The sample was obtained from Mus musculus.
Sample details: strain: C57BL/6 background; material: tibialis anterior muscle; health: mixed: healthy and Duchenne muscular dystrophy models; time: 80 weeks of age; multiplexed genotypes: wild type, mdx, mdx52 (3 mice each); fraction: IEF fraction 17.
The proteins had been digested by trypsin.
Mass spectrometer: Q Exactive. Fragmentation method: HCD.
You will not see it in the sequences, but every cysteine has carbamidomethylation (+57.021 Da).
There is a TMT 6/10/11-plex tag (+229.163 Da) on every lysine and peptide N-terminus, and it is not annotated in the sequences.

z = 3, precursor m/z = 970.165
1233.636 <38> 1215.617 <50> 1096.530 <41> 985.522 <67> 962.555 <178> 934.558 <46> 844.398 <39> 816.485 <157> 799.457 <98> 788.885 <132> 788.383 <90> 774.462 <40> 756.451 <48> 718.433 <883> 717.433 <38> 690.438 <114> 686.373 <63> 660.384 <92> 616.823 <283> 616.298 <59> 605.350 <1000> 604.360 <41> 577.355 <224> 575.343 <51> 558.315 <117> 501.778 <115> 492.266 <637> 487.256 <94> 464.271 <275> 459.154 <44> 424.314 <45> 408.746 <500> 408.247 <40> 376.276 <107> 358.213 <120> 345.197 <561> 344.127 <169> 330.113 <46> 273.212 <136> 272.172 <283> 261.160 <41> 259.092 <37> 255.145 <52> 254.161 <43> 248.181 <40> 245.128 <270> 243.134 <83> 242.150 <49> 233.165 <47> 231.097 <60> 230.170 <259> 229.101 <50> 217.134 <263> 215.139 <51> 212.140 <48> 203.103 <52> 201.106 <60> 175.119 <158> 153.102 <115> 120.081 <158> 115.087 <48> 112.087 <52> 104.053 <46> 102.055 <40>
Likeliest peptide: DFLLPFLEEPMDTEADLQFRPR [99%]
Modifications: only the fixed ones
Bond coverage: 12 of 21
Protein's organism: Mus musculus
Measured neutral mass: 2907.473 Da
Interpreted peaks: y1+ = 175.12; y2+ = 272.17; y4+ = 575.34; y6+ = 816.49; y6++ = 408.75; y8++ = 501.78; y10++ = 616.82; y13++ = 788.38; b1+ = 345.20; b2+ = 492.27; b3+ = 605.35; b4+ = 718.43; b6+ = 962.56; y2-H2O+ = 254.16; y2-NH3+ = 255.15; y4-NH3+ = 558.32; y5-NH3+ = 686.37; y6-NH3+ = 799.46; y8-NH3+ = 985.52; y10-NH3+ = 1215.62; y14-NH3++ = 844.40; a2+ = 464.27; a3+ = 577.36; a4+ = 690.44; a6+ = 934.56; internal PM-CO = 201.11; internal TE-CO = 203.10; internal LE-CO = 215.14; internal PF-CO = 217.13; internal PM = 229.10; internal TE = 231.10; internal FL-CO = 233.17; internal LQ = 242.15; internal LE = 243.13; internal PF = 245.13; internal EE = 259.09; internal FL = 261.16; internal PMD = 344.13; internal LPF = 358.21; internal PFLE = 487.26; internal PFLEE = 616.30; immonium E = 102.06; immonium M = 104.05; immonium R-NH3 = 112.09; immonium F = 120.08; whole tag = 230.17; y13++ iso1 = 788.89